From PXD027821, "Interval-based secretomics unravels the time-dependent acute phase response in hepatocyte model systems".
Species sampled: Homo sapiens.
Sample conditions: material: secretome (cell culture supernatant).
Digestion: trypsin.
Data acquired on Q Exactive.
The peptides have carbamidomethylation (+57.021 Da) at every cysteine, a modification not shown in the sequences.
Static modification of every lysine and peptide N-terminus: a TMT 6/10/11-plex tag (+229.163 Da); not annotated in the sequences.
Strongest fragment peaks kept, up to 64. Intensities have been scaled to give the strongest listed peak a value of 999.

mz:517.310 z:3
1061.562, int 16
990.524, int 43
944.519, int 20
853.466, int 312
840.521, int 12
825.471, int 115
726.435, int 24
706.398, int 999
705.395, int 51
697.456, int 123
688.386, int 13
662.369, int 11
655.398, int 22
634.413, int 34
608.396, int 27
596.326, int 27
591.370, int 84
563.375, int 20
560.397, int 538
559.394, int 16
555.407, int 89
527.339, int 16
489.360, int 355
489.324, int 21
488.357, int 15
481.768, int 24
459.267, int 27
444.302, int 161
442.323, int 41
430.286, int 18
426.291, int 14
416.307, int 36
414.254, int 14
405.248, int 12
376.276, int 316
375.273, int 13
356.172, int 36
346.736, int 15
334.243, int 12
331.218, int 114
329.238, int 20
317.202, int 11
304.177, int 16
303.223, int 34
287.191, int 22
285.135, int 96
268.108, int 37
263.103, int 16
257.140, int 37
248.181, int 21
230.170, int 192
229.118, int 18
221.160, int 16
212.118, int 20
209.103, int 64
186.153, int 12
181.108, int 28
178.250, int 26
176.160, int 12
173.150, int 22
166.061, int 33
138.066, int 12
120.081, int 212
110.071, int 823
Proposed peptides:
* TIFDFHAIK, confident, 99%
PTMs: only the fixed ones
Monoisotopic mass: 1548.9070 Da
Matched intensity: 85%
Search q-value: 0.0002
Source protein: Phosphoglucomutase-like protein 5 (PGM5, Q15124)
Residues: 206-214
Species: Homo sapiens
Observed mass: 1548.908 Da
Fragment annotation: 706.398 (b4+), 110.071 (H immonium), 560.397 (y3+), 489.360 (y2+), 376.276 (y1+), 853.466 (b5+), 120.081 (F immonium), 230.170 (cleaved tag), 444.302 (b2+), 697.456 (y4+), 825.471 (a5+), 331.218 (b1+), 285.135 (internal FH), 591.370 (b3+), 209.103 (internal HA), 990.524 (b6+), 257.140 (internal FH-CO), 356.172 (internal FHA), 416.307 (a2+), 303.223 (a1+), 181.108 (internal HA-CO), 563.375 (a3+), 263.103 (internal FD), 1061.562 (b7+), 414.254 (y5-NH3++), 426.291 (b2-H2O+), 688.386 (b4-H2O+)